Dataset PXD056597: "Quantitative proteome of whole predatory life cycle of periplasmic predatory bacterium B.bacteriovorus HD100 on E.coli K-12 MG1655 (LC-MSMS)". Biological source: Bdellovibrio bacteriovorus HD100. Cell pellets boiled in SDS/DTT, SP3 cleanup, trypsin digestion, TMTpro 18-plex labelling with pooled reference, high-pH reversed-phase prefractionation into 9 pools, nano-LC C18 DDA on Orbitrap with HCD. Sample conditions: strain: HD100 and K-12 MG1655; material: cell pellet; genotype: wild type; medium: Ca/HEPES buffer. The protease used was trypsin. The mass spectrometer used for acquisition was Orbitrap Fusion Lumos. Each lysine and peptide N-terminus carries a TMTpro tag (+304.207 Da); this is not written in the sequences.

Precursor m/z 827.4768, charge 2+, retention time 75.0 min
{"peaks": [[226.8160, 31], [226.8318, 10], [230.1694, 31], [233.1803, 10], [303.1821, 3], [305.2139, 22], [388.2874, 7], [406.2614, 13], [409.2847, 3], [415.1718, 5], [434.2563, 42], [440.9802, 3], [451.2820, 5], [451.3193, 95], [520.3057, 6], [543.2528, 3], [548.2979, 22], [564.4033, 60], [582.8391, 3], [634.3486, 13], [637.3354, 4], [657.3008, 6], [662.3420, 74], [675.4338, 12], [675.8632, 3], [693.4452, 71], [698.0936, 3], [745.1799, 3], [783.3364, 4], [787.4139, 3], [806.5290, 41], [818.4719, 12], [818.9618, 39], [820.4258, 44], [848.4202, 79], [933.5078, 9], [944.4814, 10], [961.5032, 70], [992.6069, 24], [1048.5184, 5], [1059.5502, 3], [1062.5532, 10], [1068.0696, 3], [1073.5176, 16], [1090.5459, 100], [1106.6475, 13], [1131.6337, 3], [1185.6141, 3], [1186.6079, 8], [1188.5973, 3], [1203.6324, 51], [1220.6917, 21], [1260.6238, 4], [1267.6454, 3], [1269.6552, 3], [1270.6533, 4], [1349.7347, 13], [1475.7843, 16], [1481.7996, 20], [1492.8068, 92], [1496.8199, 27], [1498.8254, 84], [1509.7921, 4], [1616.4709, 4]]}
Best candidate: ENNWLEIK
Match confidence: 99%
PTMs: only the fixed ones; Molecular formula: C63[13C]14H122N14[15N]4O21; Matched intensity: 70%; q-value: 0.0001; Species: Bdellovibrio bacteriovorus; Precursor neutral mass: 1652.939 Da
Peak assignments: 305.2139 = cleaved tag | 406.2614 = a1 | 415.1718 = int. NNW | 434.2563 = b1 | 451.3193 = y1 | 520.3057 = a2 | 543.2528 = int. NWLE | 548.2979 = b2 | 564.4033 = y2 | 634.3486 = a3 | 662.3420 = b3 | 675.4338 = y3-H2O | 693.4452 = y3 | 806.5290 = y4 | 818.4719 = p-H2O++ | 818.9618 = p-NH3++ | 820.4258 = a4 | 848.4202 = b4 | 933.5078 = a5 | 944.4814 = b5-NH3 | 961.5032 = b5 | 992.6069 = y5 | 1062.5532 = a6 | 1073.5176 = b6-NH3 | 1090.5459 = b6 | 1106.6475 = y6 | 1185.6141 = b7-H2O | 1186.6079 = b7-NH3 | 1203.6324 = b7 | 1220.6917 = y7